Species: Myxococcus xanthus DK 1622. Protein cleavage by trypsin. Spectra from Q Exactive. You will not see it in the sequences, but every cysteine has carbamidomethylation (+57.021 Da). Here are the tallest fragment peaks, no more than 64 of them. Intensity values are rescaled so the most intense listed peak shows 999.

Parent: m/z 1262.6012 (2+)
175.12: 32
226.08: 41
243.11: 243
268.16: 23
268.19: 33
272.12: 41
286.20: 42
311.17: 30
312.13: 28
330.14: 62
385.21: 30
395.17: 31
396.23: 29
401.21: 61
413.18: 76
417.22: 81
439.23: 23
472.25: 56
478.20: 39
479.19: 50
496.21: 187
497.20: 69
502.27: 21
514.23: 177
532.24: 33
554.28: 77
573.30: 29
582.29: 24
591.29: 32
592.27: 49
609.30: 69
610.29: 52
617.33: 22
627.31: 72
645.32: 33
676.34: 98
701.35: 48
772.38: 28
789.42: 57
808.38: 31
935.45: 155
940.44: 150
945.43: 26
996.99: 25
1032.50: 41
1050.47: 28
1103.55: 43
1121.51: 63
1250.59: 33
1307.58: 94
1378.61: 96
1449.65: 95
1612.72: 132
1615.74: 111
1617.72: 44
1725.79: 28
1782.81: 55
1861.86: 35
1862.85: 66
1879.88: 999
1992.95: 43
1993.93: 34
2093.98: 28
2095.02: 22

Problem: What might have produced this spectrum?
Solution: NQSTTIPGLYAAGEADYAFHGANR
Confidence in the match: 99%

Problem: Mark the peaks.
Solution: 175.12 [y1+], 226.08 [b2-NH3+], 243.11 [b2+], 268.16 [int(IPG)], 312.13 [b3-H2O+], 330.14 [b3+], 413.18 [b4-H2O+], 417.22 [y4+], 497.20 [int(DYAF)], 502.27 [int(PGLYA)], 514.23 [b5-H2O+], 532.24 [b5+], 554.28 [y5+], 573.30 [int(PGLYAA)], 617.33 [a6+], 627.31 [b6-H2O+], 645.32 [b6+], 701.35 [y6+], 772.38 [y7+], 935.45 [y8+], 940.44 [y18++], 996.99 [y19++], 1050.47 [y9+], 1121.51 [y10+], 1307.58 [y12+], 1378.61 [y13+], 1449.65 [y14+], 1612.72 [y15+], 1725.79 [y16+], 1782.81 [y17+], 1861.86 [y18-H2O+], 1862.85 [y18-NH3+], 1879.88 [y18+], 1992.95 [y19+], 2093.98 [y20+]